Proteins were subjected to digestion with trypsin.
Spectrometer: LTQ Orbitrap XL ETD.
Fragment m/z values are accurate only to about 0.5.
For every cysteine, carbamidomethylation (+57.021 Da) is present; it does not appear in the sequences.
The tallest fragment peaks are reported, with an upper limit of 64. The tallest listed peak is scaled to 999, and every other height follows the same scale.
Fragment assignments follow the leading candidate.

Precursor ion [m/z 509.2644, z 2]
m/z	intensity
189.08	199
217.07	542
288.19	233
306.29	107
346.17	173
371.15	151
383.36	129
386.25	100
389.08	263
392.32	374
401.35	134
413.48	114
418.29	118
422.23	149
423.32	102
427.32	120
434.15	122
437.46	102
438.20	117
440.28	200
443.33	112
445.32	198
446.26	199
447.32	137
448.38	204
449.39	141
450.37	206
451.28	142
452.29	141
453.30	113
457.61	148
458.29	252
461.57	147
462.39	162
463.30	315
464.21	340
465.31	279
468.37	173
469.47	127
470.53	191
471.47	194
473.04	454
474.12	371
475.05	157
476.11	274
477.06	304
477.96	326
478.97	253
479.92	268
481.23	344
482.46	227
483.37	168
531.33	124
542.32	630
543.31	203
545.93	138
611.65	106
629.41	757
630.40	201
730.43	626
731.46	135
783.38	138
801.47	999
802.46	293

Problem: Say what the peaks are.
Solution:
* 346.17 = y3
* 445.32 = y4
* 542.32 = y5
* 629.41 = y6
* 730.43 = y7
* 801.47 = y8
* 401.35 = y8^2
* 217.07 = b2
* 288.19 = b3
* 389.08 = b4
* 476.11 = b5
* 427.32 = y4-H2O
* 371.15 = b4-H2O
* 189.08 = a2
* 543.31 = y5 13C
* 630.40 = y6 13C
* 731.46 = y7 13C
* 802.46 = y8 13C

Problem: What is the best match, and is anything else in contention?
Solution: SEATSPVAQK
Match probability: 99%
Runners-up: nothing close